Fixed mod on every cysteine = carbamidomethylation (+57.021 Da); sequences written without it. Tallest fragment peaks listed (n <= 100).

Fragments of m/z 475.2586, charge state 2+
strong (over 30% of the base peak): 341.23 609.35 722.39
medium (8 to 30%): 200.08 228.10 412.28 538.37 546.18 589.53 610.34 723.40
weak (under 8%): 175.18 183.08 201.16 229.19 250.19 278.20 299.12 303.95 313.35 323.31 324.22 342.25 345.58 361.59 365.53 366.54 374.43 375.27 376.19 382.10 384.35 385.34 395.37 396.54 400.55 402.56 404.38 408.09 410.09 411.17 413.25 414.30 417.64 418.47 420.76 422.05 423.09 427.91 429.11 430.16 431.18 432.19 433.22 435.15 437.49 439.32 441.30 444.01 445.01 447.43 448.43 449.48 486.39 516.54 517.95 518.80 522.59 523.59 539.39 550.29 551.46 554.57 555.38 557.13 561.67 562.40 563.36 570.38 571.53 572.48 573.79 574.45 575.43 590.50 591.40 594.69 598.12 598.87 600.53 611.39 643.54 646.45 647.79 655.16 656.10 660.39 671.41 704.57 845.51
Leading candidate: NLIAYAER
Certainty: 0.99
Competing matches: none in contention
Formula: C42H68N12O13
Calculated mass: 948.5029 Da
Error: -0.2 ppm
Matched intensity: 64%
Cleavages seen: 5 of 7
Taxon: Trypanosoma cruzi
Stretches of unproven order: N1-L2, E7-R8
Explained peaks:
| m/z | ion |
|---|---|
| 375.27 | y3 |
| 538.37 | y4 |
| 609.35 | y5 |
| 722.39 | y6 |
| 228.10 | b2 |
| 341.23 | b3 |
| 412.28 | b4 |
| 646.45 | b6 |
| 323.31 | b3-18 |
| 324.22 | b3-17 |
| 200.08 | a2 |
| 313.35 | a3 |
| 376.19 | y3 isotope |
| 413.25 | b4 isotope |
| 539.39 | y4 isotope |
| 610.34 | y5 isotope |
| 723.40 | y6 isotope |

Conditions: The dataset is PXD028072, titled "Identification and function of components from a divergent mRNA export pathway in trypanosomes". The biological source of the sample is Trypanosoma cruzi Dm28c. Recorded for this sample: strain: Dm28c; genotype: wild type. Enzymatic digestion was performed using trypsin. The experiment used LTQ Orbitrap XL ETD as its mass spectrometer. Low-resolution MS/MS; allow 0.5 m/z on fragment masses.